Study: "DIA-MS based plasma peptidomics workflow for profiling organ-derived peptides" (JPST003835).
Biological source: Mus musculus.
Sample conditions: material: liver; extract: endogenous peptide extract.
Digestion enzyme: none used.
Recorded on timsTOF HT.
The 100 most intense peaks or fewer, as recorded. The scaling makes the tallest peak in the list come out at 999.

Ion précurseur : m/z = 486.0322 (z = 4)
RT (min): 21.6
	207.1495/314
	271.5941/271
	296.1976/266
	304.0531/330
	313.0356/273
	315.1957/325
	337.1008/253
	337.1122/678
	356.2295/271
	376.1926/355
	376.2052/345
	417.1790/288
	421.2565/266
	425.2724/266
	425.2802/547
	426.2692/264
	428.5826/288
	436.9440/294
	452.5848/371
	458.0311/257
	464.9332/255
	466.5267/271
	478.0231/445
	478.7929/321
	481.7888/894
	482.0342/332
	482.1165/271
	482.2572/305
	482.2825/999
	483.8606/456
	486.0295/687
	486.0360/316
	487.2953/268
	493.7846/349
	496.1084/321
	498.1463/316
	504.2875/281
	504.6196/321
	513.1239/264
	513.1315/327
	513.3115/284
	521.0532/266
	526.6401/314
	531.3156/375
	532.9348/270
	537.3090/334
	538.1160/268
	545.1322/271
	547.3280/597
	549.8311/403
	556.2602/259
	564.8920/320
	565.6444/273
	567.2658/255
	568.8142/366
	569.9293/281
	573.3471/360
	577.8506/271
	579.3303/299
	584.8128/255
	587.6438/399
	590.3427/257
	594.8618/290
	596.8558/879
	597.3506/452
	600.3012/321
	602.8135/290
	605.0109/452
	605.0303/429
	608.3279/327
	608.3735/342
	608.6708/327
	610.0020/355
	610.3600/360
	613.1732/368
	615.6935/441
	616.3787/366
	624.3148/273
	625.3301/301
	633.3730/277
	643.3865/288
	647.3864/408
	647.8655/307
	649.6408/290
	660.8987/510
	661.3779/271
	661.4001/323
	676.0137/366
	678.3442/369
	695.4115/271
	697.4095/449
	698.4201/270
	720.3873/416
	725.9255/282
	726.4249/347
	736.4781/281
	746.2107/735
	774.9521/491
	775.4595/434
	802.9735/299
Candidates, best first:
- KTYVEKVDELKKKYGI, probability 90%
Modified residues: none
Elemental formula: C90H149N21O26
Bond coverage: 8 of 15
From protein: Acyl-CoA-binding protein (Dbi, P31786)
Position in protein: 72-87
Protein's organism: Mus musculus
Precursor neutral mass: 1940.100 Da
What each peak is: 376.1926 [b3-NH3]; 425.2802 [y7++]; 482.2572 [b8++]; 486.0295 [prec++++]; 596.8558 [y10++]; 605.0109 [y15+++]; 608.3735 [y5]; 660.8987 [y11++]; 661.4001 [y11++ isotope]; 736.4781 [y6]; 774.9521 [y13++]; 775.4595 [y13++ isotope]